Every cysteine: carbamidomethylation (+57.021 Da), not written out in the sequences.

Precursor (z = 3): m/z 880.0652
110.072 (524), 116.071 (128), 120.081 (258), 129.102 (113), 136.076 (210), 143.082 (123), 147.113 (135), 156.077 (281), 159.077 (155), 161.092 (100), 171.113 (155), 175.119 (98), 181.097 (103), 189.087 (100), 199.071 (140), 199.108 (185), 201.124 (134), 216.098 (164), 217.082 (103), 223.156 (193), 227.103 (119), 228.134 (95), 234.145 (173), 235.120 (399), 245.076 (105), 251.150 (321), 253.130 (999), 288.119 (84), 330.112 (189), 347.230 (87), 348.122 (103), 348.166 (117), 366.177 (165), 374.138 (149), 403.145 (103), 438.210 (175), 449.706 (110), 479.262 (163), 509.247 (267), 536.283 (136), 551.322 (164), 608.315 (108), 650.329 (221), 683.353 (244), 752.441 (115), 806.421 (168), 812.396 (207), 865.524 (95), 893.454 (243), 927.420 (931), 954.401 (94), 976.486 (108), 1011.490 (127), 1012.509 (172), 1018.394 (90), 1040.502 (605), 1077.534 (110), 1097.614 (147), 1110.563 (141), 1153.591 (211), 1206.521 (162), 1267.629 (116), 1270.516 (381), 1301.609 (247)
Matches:
1. HLDIGFEDILNTPEM[Oxidation]CEVAGQPH	99%
Modifications: oxidation on M15
Molecular formula: C113H172N30O39S2
Calculated monoisotopic mass: 2637.1839 Da
Matched intensity: 66%
Backbone bonds with an ion: 16 of 22
Order not fixed by the main ion series: H1-L2, P13-E17, G20-Q21
What each peak is:
110.072 (524) immonium H, 116.071 (128) ?, 120.081 (258) immonium F, 129.102 (113) ?, 136.076 (210) ?, 143.082 (123) ?, 147.113 (135) ?, 156.077 (281) y1, 159.077 (155) ?, 161.092 (100) ?, 171.113 (155) int(IG), 175.119 (98) ?, 181.097 (103) int(TP-H2O), 189.087 (100) ?, 199.071 (140) ?, 199.108 (185) int(TP), 201.124 (134) ?, 216.098 (164) int(NT), 217.082 (103) int(ED-CO), 223.156 (193) a2, 227.103 (119) int(PE), 228.134 (95) int(LN), 234.145 (173) ?, 235.120 (399) y2-H2O, 245.076 (105) int(ED), 251.150 (321) b2, 253.130 (999) y2, 288.119 (84) ?, 330.112 (189) ?, 347.230 (87) ?, 348.122 (103) ?, 348.166 (117) b3-H2O, 366.177 (165) b3, 374.138 (149) int(PEM[Oxidation]), 403.145 (103) ?, 438.210 (175) y4, 449.706 (110) ?, 479.262 (163) b4, 509.247 (267) y5, 536.283 (136) b5, 551.322 (164) ?, 608.315 (108) y6, 650.329 (221) ?, 683.353 (244) b6, 752.441 (115) ?, 806.421 (168) ?, 812.396 (207) b7, 865.524 (95) ?, 893.454 (243) ?, 927.420 (931) b8, 954.401 (94) ?, 976.486 (108) ?, 1011.490 (127) ?, 1012.509 (172) a9, 1018.394 (90) ?, 1040.502 (605) b9, 1077.534 (110) ?, 1097.614 (147) ?, 1110.563 (141) ?, 1153.591 (211) b10, 1206.521 (162) y11-CH4SO, 1267.629 (116) b11, 1270.516 (381) y11, 1301.609 (247) ?

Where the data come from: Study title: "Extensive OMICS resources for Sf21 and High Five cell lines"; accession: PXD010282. The study covers Spodoptera frugiperda and Trichoplusia ni. The sample: strain: Sf21; material: cells; extract: tryptic peptides, high pH reversed-phase prefractionated; method: MaxQuant Andromeda peak list, HCD FTMS. Proteolytic enzyme: trypsin. Fragment peaks have been charge-reduced to 1+ wherever their charge could be determined.